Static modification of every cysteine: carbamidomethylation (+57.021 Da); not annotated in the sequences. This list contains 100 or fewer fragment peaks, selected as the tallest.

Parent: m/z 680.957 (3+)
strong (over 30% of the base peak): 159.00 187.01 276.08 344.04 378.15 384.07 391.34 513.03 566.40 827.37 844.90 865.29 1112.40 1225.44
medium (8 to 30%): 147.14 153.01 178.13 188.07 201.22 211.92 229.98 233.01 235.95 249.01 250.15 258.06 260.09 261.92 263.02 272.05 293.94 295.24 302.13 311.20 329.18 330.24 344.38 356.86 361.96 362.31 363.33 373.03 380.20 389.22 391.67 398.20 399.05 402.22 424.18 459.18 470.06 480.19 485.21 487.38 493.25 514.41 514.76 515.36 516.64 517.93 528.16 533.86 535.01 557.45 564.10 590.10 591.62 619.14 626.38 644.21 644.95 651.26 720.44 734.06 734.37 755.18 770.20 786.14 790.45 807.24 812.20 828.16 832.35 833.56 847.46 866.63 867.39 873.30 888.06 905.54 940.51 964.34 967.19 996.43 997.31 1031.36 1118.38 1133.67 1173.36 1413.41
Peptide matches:
1) GTCTLPSVNDMMDDIDEK (confidence 0.99)
PTMs: only the fixed ones | Chemical formula: C81H133N21O34S3 | Share of listed intensity explained: 15% | Cleavages seen: 8 of 17 | Organism: Mus musculus | Neutral mass: 2039.849 Da | Order taken from the database: G1-T2, C3-V8, N9-D10, D14-D16
Peak assignments: 865.29 is y(7), 159.00 is b(2), 276.08 is y(2), 1225.44 is y(10), 734.37 is y(6), 996.43 is y(8), 258.06 is y(2)-18, 619.14 is y(5), 147.14 is y(1)

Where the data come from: Taxonomy: Mus musculus. The peptides result from digestion with trypsin. The fragment scans are low resolution (about ±0.5 m/z).